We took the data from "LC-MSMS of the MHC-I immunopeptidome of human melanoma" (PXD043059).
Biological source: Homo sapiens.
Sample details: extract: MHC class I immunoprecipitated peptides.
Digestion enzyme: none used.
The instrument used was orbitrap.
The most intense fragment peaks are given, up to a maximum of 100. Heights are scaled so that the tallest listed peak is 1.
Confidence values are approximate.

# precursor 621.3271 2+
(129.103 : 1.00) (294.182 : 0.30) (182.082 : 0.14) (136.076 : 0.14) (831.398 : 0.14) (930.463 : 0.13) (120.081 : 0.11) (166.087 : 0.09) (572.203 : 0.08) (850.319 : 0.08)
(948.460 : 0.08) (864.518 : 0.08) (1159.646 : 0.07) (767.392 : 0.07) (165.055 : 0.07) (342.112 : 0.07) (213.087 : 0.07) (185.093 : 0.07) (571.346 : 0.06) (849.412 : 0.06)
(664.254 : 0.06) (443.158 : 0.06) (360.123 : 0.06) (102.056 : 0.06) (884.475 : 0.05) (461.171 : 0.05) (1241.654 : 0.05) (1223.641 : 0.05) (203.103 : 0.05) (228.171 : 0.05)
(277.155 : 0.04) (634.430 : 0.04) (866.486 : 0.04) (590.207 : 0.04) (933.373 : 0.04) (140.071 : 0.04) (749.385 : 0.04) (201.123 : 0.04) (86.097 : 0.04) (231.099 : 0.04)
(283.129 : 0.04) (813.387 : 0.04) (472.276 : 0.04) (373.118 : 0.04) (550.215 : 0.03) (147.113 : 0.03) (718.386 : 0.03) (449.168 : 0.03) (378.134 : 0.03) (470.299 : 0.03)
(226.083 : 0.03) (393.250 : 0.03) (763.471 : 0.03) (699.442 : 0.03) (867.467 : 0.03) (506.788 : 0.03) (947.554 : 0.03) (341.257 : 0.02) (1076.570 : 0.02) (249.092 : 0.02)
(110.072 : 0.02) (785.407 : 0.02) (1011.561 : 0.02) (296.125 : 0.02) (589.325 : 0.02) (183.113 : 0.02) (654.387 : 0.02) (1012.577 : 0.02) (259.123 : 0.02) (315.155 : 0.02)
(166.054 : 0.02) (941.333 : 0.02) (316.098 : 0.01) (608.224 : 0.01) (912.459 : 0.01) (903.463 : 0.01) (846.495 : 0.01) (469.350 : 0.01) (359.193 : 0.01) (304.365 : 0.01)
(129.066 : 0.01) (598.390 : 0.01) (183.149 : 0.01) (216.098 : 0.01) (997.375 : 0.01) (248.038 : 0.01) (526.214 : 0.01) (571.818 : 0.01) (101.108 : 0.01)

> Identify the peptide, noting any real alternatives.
{"ETM(+15.99)TEKLVKF": "99%"}

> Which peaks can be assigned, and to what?
y2 (294.182), b7-H2O (831.398), b8-H2O (930.463), imm. F (120.081), y1 (166.087), b8 (948.460), y7 (864.518), b2-H2O (213.087), b7 (849.412), b3-H2O (360.123), a1 (102.056), b8-CH4SO (884.475), b4-H2O (461.171), precursor (1241.654), a2 (203.103), y2-NH3 (277.155), y5 (634.430), b5-H2O (590.207), imm. L/I (86.097), b2 (231.099), internal TEKL (472.276), b3 (378.134), internal EKLV (470.299), y3 (393.250), y6 (763.471), y8-CH4SO (947.554), internal KLV (341.257), b9 (1076.570), b7-CH4SO (785.407), y8 (1011.561), precursor-CH4SO^2 (589.325), b5 (608.224), internal KLVK (469.350), internal TEK (359.193), imm. K (101.108)

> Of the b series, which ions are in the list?
b2, b3, b5, b7, b8 and b9.